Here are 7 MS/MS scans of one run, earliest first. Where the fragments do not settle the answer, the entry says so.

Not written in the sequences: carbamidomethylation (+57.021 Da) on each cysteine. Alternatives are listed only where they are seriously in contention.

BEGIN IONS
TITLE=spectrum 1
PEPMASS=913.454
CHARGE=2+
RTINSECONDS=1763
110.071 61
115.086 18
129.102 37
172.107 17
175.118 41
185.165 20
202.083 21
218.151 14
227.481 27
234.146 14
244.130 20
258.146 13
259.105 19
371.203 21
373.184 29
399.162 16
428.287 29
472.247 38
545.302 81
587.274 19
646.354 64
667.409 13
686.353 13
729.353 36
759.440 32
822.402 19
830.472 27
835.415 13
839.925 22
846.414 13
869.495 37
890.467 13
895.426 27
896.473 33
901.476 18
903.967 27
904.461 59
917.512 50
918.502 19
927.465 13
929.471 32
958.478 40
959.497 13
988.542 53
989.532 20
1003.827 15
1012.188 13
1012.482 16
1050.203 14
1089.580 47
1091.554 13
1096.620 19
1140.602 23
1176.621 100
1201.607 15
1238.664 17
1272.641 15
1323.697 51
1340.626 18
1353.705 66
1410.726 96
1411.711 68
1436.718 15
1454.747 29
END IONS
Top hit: SGGGRSFSTASAITPSVSR picked at isotope +1 (probable, 90%)
Peaks accounted for:
mz,ion
1176.621,y12
1410.726,y14
545.302,y5
646.354,y6
904.461,precursor-17^2
988.542,y10
1323.697,y13
917.512,y9
1089.580,y11
175.118,y1
759.440,y7
903.967,precursor-18^2
830.472,y8
202.083,b3
259.105,b4

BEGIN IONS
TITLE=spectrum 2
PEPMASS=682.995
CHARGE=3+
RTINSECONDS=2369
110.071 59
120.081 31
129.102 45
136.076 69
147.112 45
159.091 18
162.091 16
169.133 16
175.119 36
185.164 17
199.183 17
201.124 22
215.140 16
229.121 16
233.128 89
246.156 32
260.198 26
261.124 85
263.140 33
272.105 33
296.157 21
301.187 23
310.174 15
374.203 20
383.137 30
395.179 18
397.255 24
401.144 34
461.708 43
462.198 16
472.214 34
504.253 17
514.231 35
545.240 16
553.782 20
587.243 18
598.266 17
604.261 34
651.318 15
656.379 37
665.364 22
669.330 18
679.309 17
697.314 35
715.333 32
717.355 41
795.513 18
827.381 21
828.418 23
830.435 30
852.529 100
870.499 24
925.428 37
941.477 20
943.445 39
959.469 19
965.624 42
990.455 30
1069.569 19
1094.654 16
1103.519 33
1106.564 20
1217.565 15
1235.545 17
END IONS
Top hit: none found

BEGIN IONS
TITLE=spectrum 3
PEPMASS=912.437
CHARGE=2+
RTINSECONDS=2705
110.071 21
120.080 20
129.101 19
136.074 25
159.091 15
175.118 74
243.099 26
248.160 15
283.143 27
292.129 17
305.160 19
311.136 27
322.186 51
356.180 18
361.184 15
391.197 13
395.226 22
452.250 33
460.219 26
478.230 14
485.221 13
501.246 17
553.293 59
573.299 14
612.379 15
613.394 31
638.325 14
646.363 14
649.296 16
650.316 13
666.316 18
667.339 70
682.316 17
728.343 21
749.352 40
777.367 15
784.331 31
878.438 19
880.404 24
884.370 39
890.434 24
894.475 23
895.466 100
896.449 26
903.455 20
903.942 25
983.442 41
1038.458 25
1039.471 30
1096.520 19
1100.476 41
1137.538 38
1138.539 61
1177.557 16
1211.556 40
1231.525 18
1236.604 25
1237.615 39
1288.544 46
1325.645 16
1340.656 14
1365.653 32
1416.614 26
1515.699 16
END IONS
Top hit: [Delta:H(2)C(2)]-TDLEKDIVSDTSGDFR (probable, 85%)
Peaks accounted for:
mz,ion
175.118,y1
322.186,y2
983.442,y9
1211.556,y11
884.370,y8
243.099,b2
728.343,b6
120.080,imm(F)
305.160,y2-17
1096.520,y10
356.180,b3
682.316,y6
485.221,b4

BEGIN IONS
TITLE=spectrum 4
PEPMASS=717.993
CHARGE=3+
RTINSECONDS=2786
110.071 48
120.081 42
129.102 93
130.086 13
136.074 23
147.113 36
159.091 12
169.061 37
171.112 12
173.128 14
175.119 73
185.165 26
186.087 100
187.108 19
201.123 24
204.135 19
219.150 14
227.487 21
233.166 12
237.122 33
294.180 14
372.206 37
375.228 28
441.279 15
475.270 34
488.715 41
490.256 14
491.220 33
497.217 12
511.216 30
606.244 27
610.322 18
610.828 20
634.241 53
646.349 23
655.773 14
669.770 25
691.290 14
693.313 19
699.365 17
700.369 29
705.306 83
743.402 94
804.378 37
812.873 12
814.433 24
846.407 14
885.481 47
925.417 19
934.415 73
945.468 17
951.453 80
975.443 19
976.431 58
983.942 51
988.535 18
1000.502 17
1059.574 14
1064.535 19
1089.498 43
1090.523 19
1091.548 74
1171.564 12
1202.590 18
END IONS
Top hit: GQVGGEINVEMDAAPGVDLSR with a calcium ion in place of two protons (+37.947 Da); the site is not settled (probable, 90%)
Peaks accounted for:
mz,ion
186.087,b2
743.402,y7
175.119,y1
934.415,y18^2
983.942,y19^2
885.481,y9
169.061,b2-17
372.206,y7^2
237.122,y4-17^2
511.216,b6-17
814.433,y8
646.349,y6
925.417,y18-18^2
1000.502,y10
490.256,y4
812.873,y15^2

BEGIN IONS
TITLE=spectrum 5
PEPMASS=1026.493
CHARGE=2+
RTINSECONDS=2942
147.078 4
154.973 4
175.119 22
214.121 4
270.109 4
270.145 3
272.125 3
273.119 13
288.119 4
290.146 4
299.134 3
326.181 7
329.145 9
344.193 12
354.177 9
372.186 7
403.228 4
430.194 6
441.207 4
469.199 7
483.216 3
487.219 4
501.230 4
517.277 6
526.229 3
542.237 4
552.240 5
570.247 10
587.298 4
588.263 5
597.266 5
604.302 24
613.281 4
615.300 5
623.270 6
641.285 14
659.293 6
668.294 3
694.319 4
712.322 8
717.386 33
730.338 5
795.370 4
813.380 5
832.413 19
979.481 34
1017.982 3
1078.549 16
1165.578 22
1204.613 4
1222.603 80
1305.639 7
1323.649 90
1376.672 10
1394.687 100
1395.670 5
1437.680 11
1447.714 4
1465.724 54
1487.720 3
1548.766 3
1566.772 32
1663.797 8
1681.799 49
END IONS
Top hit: TGGVDTAAVADVYDISNIDR (favoured, 70%); alternatively TGGVDATAVADVYDISNIDR (outside chance, 5%)
Two adjacent residues could be the other way round.
Peaks accounted for for the leading candidate:
mz,ion
717.386,y6
604.302,y5
175.119,y1
832.413,y7
273.119,y2-17
517.277,y4
430.194,b5
403.228,y3
290.146,y2
1017.982,precursor-17^2

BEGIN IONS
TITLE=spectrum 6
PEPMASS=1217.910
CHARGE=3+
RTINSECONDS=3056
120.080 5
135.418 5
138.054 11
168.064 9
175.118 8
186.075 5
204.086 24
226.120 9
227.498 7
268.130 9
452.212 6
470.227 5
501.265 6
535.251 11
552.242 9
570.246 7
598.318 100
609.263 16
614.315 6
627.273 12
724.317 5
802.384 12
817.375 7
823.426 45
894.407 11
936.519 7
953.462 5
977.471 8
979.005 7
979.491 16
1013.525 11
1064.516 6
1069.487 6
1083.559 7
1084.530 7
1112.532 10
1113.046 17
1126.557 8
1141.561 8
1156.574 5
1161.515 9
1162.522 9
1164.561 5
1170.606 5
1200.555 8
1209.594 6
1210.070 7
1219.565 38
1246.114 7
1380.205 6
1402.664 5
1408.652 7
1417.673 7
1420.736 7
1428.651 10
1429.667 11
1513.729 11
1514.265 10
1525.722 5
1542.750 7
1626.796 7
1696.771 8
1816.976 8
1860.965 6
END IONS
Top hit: TGDAGPAGPP[Oxidation]GPP[Oxidation]GP[Oxidation]PGPP[Oxidation]GPPSGGYDLSFLPQPPQEK (outside chance, 20%); alternatively TGDAGPAGPP[Oxidation]GP[Oxidation]PGPP[Oxidation]GPP[Oxidation]GPPSGGYDLSFLPQPPQEK (outside chance, 20%)
Localization is not certain.
Peaks accounted for for the leading candidate:
mz,ion
598.318,y5
823.426,y7
609.263,b8-18
627.273,b8
1429.667,b17 M+1
535.251,internal PP[Oxidation]GPP[Oxidation]G
894.407,b11
1112.532,y21^2
1428.651,b17
226.120,internal PQ
1162.522,b14 M+1
1161.515,b14
552.242,b7-18
268.130,internal GPP[Oxidation]
936.519,y8
979.005,y18^2
1246.114,y24^2
570.246,b7
501.265,y4
452.212,internal PPQE
1170.606,y10
724.317,b9
1525.722,b18
120.080,imm(F)

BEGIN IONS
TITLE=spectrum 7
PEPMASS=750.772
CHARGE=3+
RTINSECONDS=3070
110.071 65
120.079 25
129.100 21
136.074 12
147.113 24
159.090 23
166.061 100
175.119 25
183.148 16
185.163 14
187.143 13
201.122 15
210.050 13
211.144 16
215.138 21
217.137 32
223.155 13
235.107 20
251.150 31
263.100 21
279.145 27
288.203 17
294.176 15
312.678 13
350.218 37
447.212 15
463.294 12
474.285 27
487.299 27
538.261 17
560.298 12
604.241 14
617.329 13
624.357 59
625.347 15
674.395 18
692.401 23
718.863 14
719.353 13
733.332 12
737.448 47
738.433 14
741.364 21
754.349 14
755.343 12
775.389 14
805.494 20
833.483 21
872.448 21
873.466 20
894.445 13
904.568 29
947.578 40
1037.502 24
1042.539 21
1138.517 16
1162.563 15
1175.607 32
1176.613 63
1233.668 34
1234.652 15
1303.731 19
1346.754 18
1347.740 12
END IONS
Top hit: LVHLQTLVLN[Deamidated]GNPLLHAQLR (uncertain, 60%); alternatively LVHLQTLVLNGN[Deamidated]PLLHAQLR (outside chance, 35%)
Localization is not certain.
Peaks accounted for for the leading candidate:
mz,ion
110.071,imm(H)
624.357,y5
737.448,y6
947.578,y8
350.218,b3
1233.668,y11
904.568,b8
474.285,y8^2
487.299,y4
175.119,y1
692.401,b6
805.494,b7
1303.731,b12
674.395,b6-18
1346.754,y12
288.203,y2
185.163,a2
312.678,y5^2
617.329,y11^2
463.294,b4

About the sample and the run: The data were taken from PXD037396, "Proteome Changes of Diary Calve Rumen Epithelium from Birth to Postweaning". Taxonomy: Bos taurus. The proteins were cleaved with trypsin. The mass spectrometer used was Q Exactive HF, with HCD as the fragmentation method.